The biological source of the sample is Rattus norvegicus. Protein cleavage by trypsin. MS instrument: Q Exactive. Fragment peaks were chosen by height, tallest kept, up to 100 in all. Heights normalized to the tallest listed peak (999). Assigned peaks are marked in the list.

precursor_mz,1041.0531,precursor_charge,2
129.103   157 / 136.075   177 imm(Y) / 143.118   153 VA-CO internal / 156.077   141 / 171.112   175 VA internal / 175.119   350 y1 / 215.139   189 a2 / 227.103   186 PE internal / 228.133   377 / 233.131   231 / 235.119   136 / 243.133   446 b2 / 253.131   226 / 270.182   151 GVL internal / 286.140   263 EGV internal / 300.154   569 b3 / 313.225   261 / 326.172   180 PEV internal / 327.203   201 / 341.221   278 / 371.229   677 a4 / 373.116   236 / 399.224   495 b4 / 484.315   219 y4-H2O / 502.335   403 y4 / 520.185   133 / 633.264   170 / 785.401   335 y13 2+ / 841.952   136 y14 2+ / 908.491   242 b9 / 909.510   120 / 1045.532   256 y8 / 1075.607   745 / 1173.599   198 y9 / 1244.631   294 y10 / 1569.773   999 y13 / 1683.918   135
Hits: {"LEGVLPEVAQHYQDTLIR": "high"}
Modifications: none | Molecular formula: C93H149N25O29 | Theoretical neutral mass: 2080.0953 Da | Share of listed intensity explained: 67% | Backbone bonds with an ion: 9 of 17 | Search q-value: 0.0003 | Source protein: IQ motif containing GTPase activating protein 1 (Iqgap1, A0A8I6AJK7) | Residues whose order the peaks leave open: L1-E2, P6-V8, H11-D14, T15-I17